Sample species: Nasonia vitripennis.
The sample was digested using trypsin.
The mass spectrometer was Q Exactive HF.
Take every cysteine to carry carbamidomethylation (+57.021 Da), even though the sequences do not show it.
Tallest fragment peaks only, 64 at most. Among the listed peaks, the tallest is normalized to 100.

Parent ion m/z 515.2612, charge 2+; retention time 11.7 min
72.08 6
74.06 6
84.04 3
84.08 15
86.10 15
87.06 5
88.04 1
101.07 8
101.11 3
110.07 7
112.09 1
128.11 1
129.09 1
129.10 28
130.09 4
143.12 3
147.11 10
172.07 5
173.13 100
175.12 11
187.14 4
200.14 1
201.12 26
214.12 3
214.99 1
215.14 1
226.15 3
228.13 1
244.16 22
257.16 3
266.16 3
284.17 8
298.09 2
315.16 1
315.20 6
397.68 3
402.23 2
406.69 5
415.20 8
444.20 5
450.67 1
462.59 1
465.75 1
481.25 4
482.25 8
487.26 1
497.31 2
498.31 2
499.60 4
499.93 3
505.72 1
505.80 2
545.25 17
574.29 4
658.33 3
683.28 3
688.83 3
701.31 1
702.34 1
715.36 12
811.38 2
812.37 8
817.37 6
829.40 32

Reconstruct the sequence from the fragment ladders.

The 2+ precursor at m/z 515.2612 corresponds to a neutral mass of 1028.508 Da.

y ladder, read from the C-terminal end, beginning with water plus a proton (19.018):
y1 147.11: +128.09 = K
y2 284.17: +137.06 = H
y3 444.20: +160.03 = C(+57.02)
y4 545.25: +101.05 = T
y5 658.33: +113.08 = L/I
y6 715.36: +57.03 = G
y7 829.40: +114.04 = N
Remainder from the last y ion to MH+: 200.12 = perhaps L/I + S, or T + V (order unknown)

b ladder as read from the N-terminus, with a proton (1.007) as the base:
b2 201.12: +200.11 = perhaps L/I + S, or T + V (order unknown)
b3 315.16: +114.04 = N

From these steps alone: {200.11}NGLTCHK. Leu and Ile weigh the same, so both are written L.

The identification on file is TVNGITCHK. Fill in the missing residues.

TV weighs 200.116, for the gap of 200.11.
The whole peptide comes to 1028.507 Da, against 1028.508 measured.

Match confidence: 99%
Ion assignments: [(72.08, "Imm-V"), (74.06, "a1"), (84.08, "Imm-K-NH3"), (86.10, "Imm-L/I"), (87.06, "Imm-N"), (101.11, "Imm-K"), (110.07, "Imm-H"), (129.10, "y1-H2O"), (130.09, "y1-NH3"), (147.11, "y1"), (172.07, "internal NG"), (173.13, "a2"), (187.14, "internal IT-CO"), (201.12, "b2"), (214.12, "internal VN"), (215.14, "internal IT"), (266.16, "y2-H2O"), (284.17, "y2"), (298.09, "internal CH"), (315.16, "b3"), (406.69, "y7-NH3^2"), (415.20, "y7^2"), (444.20, "y3"), (545.25, "y4"), (658.33, "y5"), (715.36, "y6"), (811.38, "y7-H2O"), (812.37, "y7-NH3"), (829.40, "y7")]